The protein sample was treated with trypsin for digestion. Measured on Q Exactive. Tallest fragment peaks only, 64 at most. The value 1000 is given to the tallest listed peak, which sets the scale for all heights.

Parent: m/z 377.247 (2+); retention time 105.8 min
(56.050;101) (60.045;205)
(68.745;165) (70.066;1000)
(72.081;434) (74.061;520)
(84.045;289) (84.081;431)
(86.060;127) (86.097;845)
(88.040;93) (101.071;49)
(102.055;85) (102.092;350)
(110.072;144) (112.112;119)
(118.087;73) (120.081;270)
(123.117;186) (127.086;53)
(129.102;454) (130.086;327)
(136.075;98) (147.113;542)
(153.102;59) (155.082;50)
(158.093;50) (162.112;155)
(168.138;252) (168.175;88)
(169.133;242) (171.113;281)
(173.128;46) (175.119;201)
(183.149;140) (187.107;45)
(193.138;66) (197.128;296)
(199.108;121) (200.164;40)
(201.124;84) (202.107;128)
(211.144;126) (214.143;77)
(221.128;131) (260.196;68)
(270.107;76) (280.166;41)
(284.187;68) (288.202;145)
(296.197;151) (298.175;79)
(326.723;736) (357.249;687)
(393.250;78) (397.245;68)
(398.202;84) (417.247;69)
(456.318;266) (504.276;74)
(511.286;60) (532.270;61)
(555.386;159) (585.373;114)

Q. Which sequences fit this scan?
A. TPVVPIK
Conf.: very strong, 99%

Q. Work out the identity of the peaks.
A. 70.066 -> immonium P | 72.081 -> immonium V | 74.061 -> a1 | 84.081 -> immonium K-NH3 | 86.097 -> immonium L/I | 129.102 -> y1-H2O | 130.086 -> y1-NH3 | 147.113 -> y1 | 169.133 -> int. PV-CO | 171.113 -> a2 | 183.149 -> int. PI-CO | 197.128 -> int. PV | 199.108 -> b2 | 211.144 -> int. PI | 260.196 -> y2 | 280.166 -> b3-H2O | 296.197 -> int. PVV | 298.175 -> b3 | 326.723 -> y6++ | 357.249 -> y3 | 393.250 -> int. PVVP | 397.245 -> b4 | 456.318 -> y4 | 555.386 -> y5